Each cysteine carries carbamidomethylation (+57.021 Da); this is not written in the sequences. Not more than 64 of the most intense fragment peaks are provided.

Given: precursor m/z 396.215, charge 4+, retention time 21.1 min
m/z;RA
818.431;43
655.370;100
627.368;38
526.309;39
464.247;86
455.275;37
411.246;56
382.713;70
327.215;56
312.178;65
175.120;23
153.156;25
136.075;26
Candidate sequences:
1. RLGAGATHYPFVHR (very strong, 99%)
Molecular formula: C72H108N24O17 | Share of listed intensity explained: 96% | Bonds covered: 9 of 13 | Protein match: Protein-export membrane protein SecF (secF, A0A0D8FY72) | Location: 36-49 | Protein's organism: Ferrimicrobium acidiphilum | Order not shown by the fragments: R1-G3, A4-G5, P10-F11
Annotated peaks: 175.12 = y1 | 312.18 = y2 | 411.25 = y3 | 655.37 = y5 | 818.43 = y6 | 327.22 = b3 | 455.28 = b5 | 526.31 = b6 | 627.37 = b7 | 382.71 = b8(2+) | 464.25 = b9(2+) | 136.08 = immonium Y

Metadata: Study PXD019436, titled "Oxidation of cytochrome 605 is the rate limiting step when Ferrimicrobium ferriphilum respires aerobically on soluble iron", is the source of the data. Species of origin: Ferrimicrobium acidiphilum DSM 19497. Sample conditions: strain: DSM 19497; material: cells. Protease: trypsin. Mass spectrometer: Orbitrap Fusion. Fragmentation method: HCD.